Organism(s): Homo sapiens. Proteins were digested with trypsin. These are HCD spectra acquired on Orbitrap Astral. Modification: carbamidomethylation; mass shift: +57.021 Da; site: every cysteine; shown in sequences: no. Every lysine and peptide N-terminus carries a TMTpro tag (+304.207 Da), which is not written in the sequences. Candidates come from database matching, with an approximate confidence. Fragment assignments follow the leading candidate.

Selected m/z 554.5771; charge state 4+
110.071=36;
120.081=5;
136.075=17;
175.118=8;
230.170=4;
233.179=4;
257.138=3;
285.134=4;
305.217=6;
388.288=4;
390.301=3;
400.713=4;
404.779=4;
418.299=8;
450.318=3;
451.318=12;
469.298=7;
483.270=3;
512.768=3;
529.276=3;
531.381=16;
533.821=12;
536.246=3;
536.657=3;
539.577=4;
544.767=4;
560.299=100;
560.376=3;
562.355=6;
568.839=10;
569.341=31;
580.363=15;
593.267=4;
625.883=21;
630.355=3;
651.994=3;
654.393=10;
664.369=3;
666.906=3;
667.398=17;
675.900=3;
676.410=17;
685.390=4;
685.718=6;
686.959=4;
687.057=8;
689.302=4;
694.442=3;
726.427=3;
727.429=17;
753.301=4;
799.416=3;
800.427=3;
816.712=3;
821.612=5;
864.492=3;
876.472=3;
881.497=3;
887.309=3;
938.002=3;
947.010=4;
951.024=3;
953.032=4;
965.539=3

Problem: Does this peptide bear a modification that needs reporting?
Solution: None.

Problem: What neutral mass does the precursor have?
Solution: Take the m/z, subtract 1.00728, multiply what remains by 4, and you get 2214.279 Da.

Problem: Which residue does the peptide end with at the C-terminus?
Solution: Lysine (K).

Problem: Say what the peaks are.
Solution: 451.318 y_1, 580.363 y_2, 727.429 y_3, 864.492 y_4, 965.539 y_5, 483.270 y_5²⁺, 404.779 b_2²⁺, 469.298 b_3²⁺, 533.821 b_4²⁺, 569.341 b_5²⁺, 625.883 b_6²⁺, 676.410 b_7²⁺, 562.355 y_2-H2O, 667.398 b_7-H2O²⁺, 110.071 imm(H), 120.081 imm(F)

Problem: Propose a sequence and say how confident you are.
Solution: AKEEAITHFEK
Conf.: confident, 99%

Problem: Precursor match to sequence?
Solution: Against the calculated m/z of 554.5780, the error is -1.7 ppm.

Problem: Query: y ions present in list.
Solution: y1, y2, y3, y4 and y5.

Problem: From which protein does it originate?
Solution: E3 ubiquitin-protein ligase TRIM36 (TRIM36, Q9NQ86), residues 295 to 305.

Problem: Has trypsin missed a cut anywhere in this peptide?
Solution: 1 skipped, after K2.